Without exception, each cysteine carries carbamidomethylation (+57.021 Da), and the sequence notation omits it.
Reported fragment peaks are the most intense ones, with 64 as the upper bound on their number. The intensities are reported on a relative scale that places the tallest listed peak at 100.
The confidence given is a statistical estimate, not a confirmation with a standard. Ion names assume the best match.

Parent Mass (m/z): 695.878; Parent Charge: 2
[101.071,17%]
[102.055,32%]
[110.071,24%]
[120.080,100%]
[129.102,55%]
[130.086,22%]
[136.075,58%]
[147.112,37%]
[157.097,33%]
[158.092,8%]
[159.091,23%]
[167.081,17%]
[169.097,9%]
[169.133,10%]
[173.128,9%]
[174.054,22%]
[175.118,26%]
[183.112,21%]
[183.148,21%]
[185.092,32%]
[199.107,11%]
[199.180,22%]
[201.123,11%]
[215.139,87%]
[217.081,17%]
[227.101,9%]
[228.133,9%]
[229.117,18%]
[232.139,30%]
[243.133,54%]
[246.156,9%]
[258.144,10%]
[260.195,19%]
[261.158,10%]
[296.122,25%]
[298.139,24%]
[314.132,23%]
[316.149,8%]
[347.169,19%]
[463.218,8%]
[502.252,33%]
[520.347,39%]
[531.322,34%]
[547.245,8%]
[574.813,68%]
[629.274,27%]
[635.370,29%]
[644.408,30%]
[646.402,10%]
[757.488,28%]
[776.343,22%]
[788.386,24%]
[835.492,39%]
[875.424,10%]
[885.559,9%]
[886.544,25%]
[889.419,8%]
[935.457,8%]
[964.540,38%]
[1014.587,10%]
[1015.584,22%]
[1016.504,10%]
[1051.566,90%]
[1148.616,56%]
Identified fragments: 102.06: immonium E | 120.08: immonium F | 129.10: y1-H2O | 130.09: y1-NH3 | 147.11: y1 | 157.10: internal PS-CO | 167.08: internal PS-H2O | 173.13: internal SI-CO | 183.11: internal SI-H2O | 185.09: internal PS | 199.11: internal EP-CO | 201.12: internal SI | 215.14: a2 | 217.08: internal SE | 227.10: internal EP | 229.12: internal ID | 243.13: b2 | 260.20: y2 | 261.16: internal FL | 296.12: internal EPS-H2O | 298.14: internal SID-H2O | 314.13: internal EPS | 316.15: internal SID | 463.22: internal SIDF | 520.35: y4 | 574.81: y10 2+ | 629.27: internal PSESID | 635.37: y5 | 835.49: y7 | 964.54: y8 | 1051.57: y9 | 1148.62: y10
Sequence: LEPSESIDFLLK
Assignment confidence: very strong
PTMs: none
Elemental formula: C64H103N13O21
Residues whose order the peaks leave open: L1-E2, S6-I7, F9-L10

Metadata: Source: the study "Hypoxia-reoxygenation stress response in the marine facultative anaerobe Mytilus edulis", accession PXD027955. In terms of species, the sample is from Mytilus edulis. Conditions of this sample: material: digestive gland mitochondria; extract: phosphoprotein enrichment; treatment: normoxic control. Peptides were produced with trypsin as the protease. The instrument was Q Exactive.